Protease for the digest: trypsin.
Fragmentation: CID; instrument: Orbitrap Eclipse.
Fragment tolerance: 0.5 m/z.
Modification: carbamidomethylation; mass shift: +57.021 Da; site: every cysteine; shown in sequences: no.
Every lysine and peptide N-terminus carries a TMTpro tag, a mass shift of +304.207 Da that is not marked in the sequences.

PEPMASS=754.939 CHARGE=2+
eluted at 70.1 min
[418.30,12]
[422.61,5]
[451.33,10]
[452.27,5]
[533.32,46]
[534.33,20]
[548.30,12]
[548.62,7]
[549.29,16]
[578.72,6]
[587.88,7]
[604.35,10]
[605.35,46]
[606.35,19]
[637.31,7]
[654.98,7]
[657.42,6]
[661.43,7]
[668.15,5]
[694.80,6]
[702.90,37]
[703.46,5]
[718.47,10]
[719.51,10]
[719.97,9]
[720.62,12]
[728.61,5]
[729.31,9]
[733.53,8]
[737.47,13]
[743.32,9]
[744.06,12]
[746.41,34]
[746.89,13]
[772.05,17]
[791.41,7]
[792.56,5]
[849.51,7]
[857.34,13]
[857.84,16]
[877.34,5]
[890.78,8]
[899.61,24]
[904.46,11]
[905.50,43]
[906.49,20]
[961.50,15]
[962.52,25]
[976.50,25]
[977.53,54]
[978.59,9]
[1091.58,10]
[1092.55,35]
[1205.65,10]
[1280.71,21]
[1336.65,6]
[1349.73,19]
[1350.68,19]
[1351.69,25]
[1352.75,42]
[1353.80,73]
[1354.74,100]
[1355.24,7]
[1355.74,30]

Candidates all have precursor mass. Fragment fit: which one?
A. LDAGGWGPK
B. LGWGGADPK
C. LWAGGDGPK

Option: A; peptide: LDAGGWGPK.

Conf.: 99%
What each peak is: 605.35 y(3), 533.32 b(2), 905.50 y(6), 976.50 y(7), 906.49 y(6) isotope, 534.33 b(2) isotope, 606.35 y(3) isotope, 961.50 b(7), 548.30 y(2), 418.30 b(1), 904.46 b(6), 451.33 y(1), 718.47 b(5), 604.35 b(3), 1091.58 y(8), 661.43 b(4), 791.41 y(4)